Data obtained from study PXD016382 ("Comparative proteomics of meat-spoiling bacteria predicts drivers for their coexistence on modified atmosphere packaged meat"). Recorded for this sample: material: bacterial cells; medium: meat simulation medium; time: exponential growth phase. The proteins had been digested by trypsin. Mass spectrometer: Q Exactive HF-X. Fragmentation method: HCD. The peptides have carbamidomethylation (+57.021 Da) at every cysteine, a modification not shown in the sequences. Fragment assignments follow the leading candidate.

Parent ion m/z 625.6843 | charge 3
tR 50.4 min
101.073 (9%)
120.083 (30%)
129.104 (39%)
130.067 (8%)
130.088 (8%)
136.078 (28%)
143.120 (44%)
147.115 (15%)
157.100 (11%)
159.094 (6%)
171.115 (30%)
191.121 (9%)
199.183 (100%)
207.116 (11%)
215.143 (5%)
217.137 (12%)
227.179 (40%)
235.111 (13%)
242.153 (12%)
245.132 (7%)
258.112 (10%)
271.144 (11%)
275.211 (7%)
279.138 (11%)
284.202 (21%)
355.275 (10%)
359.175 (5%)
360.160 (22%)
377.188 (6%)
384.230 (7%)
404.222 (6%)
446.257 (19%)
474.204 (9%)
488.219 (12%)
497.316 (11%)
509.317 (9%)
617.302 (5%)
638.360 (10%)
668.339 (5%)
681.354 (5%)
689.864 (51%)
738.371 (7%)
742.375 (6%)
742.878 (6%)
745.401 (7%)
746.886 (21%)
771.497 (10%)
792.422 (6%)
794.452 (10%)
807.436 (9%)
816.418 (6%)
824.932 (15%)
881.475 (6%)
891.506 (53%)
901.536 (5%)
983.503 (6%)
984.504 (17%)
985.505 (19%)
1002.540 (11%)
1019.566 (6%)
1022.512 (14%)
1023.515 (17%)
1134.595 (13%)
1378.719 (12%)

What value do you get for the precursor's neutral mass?
Neutral mass: 1874.031 Da; formula: (m/z − 1.00728) × 3.

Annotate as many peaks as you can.
147.115 (y1 +K), 275.211 (y2 +K), 509.317 (y4 +AY), 638.360 (y5 +E), 794.452 (y7 +GV), 891.506 (y8 +P), 446.257 (y8++), 1019.566 (y9 +Q), 1134.595 (y10 +D), 1378.719 (y12 +PF), 689.864 (y12++), 746.886 (y13++ +N), 824.932 (y15++ +GV), 881.475 (y16++ +L), 227.179 (b2 +LL), 284.202 (b3 +G), 497.316 (b5 +VN), 129.104 (y1-H2O), 130.088 (y1-NH3), 1002.540 (y9-NH3), 681.354 (y12-NH3++), 738.371 (y13-NH3++), 816.418 (y15-NH3++), 199.183 (a2), 143.120 (int LG-CO), 157.100 (int GV), 171.115 (int LG), 207.116 (int AY-CO), 217.137 (int PF-CO), 235.111 (int AY), 245.132 (int PF), 271.144 (int GVN), 359.175 (int NPF), 360.160 (int PFD), 384.230 (int LGVN), 474.204 (int NPFD), 488.219 (int PFDQ), 617.302 (int PGVEAY), 101.073 (Imm-Q), 120.083 (Imm-F), 136.078 (Imm-Y)

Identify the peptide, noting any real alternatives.
LLGVNPFDQPGVEAYKK
Probability: 0.99
Not ruled out: n/a

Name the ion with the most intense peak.
m/z 199.183 is assigned as a2, that is, the first 2 residues (LL), charge 1+, minus CO.